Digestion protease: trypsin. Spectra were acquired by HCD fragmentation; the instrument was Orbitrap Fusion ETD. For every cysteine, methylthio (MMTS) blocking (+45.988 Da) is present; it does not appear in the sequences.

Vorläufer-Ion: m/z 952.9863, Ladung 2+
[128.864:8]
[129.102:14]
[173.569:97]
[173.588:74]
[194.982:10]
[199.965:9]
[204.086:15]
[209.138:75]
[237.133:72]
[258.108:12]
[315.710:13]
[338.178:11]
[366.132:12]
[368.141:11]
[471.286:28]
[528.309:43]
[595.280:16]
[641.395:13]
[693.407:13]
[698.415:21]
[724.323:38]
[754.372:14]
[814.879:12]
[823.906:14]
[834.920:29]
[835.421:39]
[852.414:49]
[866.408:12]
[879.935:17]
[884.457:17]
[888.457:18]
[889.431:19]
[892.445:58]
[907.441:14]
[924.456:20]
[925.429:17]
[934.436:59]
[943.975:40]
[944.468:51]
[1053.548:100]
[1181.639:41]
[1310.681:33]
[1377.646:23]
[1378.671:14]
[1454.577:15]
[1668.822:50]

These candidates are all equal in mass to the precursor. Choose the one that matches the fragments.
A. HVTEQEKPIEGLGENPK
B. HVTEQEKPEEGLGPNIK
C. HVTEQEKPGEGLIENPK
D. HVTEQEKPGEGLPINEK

(B)

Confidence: 0.99
What each peak is:
1053.548,y10
209.138,a2
237.133,b2
944.468,prec-NH3(2+)
1668.822,y15
852.414,b7
528.309,y5
1181.639,y11
943.975,prec-H2O(2+)
835.421,y15(2+) 13C
724.323,b6
1310.681,y12
834.920,y15(2+)
471.286,y4
1377.646,b12
698.415,y7
884.457,y16(2+)
879.935,b16(2+)
595.280,b5
129.102,y1-H2O
641.395,y6
814.879,b15-NH3(2+)
258.108,internal-EQ
338.178,b3